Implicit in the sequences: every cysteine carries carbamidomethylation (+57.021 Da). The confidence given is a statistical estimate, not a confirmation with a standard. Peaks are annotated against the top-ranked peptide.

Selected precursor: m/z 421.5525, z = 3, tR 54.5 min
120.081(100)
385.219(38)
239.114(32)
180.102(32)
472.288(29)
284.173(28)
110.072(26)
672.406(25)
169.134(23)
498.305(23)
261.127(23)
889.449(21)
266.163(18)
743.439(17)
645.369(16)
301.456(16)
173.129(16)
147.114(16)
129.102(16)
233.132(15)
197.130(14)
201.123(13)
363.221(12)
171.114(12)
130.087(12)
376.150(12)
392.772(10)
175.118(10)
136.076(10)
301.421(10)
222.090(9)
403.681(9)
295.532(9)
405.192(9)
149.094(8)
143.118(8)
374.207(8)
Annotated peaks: 147.114 y1, 284.173 y2, 385.219 y3, 498.305 y4, 645.369 y5, 889.449 y7, 261.127 b2, 374.207 b3, 129.102 y1-18, 130.087 y1-17, 266.163 y2-18, 197.130 b2-64, 233.132 a2, 239.114 int. TH, 110.072 H immonium, 120.081 F immonium
Best candidate: IM[+15.9949]LDEFITHK
How sure: very strong
Modifications: oxidation on M2
Molecular formula: C57H91N13O17S
Error: -1.6 ppm
Explained intensity: 57%
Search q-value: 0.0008
Protein: Alcohol dehydrogenase 8a (adh8a, Q6P0S5)
Location: 341-350
Species: Danio rerio

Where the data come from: Sample origin: Danio rerio. Digestion was done with trypsin. Instrument: Q Exactive HF; fragmentation: HCD.